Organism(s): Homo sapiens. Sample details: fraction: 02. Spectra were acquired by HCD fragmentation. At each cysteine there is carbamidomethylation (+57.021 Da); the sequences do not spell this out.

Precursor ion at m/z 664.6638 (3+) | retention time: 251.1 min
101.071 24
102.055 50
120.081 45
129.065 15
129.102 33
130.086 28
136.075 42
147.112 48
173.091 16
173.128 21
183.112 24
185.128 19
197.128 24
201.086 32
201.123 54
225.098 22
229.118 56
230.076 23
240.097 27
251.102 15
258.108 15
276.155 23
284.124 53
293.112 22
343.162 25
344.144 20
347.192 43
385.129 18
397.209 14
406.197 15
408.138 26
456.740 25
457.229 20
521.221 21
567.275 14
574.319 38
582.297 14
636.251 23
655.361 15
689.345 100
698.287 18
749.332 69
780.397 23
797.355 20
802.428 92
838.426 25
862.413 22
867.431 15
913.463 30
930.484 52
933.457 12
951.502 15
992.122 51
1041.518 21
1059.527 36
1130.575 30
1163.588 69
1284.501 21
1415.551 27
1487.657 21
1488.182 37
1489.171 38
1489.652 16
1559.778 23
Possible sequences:
* LDLDYELAEQLDNIAEK, probability 0.99
Modifications: none; Chemical formula: C87H138N20O33; Theoretical neutral mass: 1990.9735 Da; Matched intensity: 62%; From protein: Collagen alpha-3(VI) chain (COL6A3, P12111); Position in protein: 2011-2027; Taxon: Homo sapiens; Observed mass: 1990.970 Da
Fragment annotation: y1 at 147.112, y2 at 276.155, y3 at 347.192, y5 at 574.319, y6 at 689.345, y7 at 802.428, y8 at 930.484, y9 at 1059.527, y10 at 1130.575, b2 at 229.118, b4 at 457.229, b6 at 749.332, b7 at 862.413, b8 at 933.457, y1-H2O at 129.102, y1-NH3 at 130.086, y8-NH3 at 913.463, y8-H2O^2 at 456.740, y9-H2O at 1041.518, a2 at 201.123, int(AE-CO) at 173.091, int(LA) at 185.128, int(AE) at 201.086, int(DN) at 230.076, int(EQ-H2O) at 240.097, int(EQ) at 258.108, int(YE) at 293.112, int(LDN) at 343.162, int(DLD) at 344.144, int(YEL) at 406.197, int(DYE) at 408.138, int(LDYE) at 521.221, immonium Q at 101.071, immonium E at 102.055, immonium Y at 136.075